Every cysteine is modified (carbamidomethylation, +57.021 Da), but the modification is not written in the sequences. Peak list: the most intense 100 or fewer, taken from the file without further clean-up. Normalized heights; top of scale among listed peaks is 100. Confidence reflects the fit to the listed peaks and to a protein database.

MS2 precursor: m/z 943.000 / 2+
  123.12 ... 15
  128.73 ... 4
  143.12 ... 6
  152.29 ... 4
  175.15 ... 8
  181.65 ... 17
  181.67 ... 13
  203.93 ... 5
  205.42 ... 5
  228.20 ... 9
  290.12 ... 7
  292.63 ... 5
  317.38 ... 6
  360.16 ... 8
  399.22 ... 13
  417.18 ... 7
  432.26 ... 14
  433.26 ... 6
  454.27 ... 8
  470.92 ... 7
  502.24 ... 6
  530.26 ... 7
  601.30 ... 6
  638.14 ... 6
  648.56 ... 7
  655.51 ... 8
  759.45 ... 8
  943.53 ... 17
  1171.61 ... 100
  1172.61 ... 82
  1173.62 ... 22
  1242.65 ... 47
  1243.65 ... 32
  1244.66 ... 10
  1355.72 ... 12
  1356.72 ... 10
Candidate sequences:
  AVLDMLAPWEVLDAVSR - 90%
Modified residues: none; Share of listed intensity explained: 66%; Backbone bonds with an ion: 6 of 16; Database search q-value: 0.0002; Protein match: tRNA (adenine(58)-N(1))-methyltransferase TrmI (trmI, P9WFZ1); Taxon: Mycobacterium tuberculosis; Neutral mass: 1883.985 Da; Order not fixed by the main ion series: A1-D4, P8-E10, V11-D13, A14-R17
Fragment ions:
m/z 1171.61: y10
m/z 1172.61: y10 isotope
m/z 1242.65: y11
m/z 1243.65: y11 isotope
m/z 1173.62: y10 2nd isotope
m/z 432.26: y4
m/z 399.22: b4
m/z 1355.72: y12
m/z 1356.72: y12 isotope
m/z 1244.66: y11 2nd isotope
m/z 759.45: y7
m/z 530.26: b5
m/z 143.12: a2

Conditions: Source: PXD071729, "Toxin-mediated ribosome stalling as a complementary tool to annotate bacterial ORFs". Material from Mycobacterium tuberculosis H37Rv was analysed. The proteins had been digested by trypsin. Recorded on Orbitrap Eclipse.